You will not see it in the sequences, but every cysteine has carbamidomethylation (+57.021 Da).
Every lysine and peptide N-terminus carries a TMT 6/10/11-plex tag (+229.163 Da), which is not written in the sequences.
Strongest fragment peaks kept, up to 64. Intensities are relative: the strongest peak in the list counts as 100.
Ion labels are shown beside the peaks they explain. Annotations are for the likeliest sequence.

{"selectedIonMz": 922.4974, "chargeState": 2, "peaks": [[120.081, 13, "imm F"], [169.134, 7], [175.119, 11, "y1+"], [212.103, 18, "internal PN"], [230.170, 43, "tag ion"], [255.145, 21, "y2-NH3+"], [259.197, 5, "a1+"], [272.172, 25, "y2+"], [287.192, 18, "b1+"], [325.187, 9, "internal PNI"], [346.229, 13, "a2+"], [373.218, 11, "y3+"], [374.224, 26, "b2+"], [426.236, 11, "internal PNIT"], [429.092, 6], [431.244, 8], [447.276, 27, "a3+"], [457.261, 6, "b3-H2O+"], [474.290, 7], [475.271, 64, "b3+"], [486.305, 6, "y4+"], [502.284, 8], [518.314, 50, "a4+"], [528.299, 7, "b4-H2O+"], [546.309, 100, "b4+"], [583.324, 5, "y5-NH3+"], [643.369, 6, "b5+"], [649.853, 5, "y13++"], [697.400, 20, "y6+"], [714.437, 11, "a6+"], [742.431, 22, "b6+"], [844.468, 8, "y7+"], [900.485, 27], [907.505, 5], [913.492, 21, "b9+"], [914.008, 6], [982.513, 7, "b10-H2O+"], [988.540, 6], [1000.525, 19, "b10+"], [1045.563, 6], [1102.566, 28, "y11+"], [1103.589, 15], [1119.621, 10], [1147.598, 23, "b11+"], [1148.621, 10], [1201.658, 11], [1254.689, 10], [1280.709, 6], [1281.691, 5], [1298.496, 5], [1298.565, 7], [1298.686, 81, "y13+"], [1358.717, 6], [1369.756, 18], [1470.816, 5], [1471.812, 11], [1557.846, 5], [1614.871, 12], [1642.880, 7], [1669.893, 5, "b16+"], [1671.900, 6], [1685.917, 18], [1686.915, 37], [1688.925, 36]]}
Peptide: GSTAPVGGGSFPNITPR
Conf.: near certain
Elemental formula: C78[13C]4H131N22[15N]O25
Theoretical neutral mass: 1842.9791 Da
Precursor error: +0.6 ppm
Share of listed intensity explained: 70%
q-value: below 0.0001
Measured neutral mass: 1842.980 Da

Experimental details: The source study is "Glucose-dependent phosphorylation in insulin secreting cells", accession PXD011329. The origin of the sample is Rattus norvegicus. RIPA lysis, TCEP reduction, iodoacetamide alkylation, methanol/chloroform precipitation, trypsin/LysC digestion, TMT10plex labelling and pooling, TiO2 phosphopeptide enrichment; nano RP-LC MS/MS on an LTQ Orbitrap Elite with C18 PepMap columns. Sample conditions: strain: INS-1E; material: cell lysate; medium: Krebs-Ringer bicarbonate HEPES buffer; multiplexed conditions: high glucose 16.7 mM and low glucose 2.5 mM at 5, 30 and 60 min. The proteins had been digested by trypsin. For these measurements the instrument was LTQ Orbitrap Elite.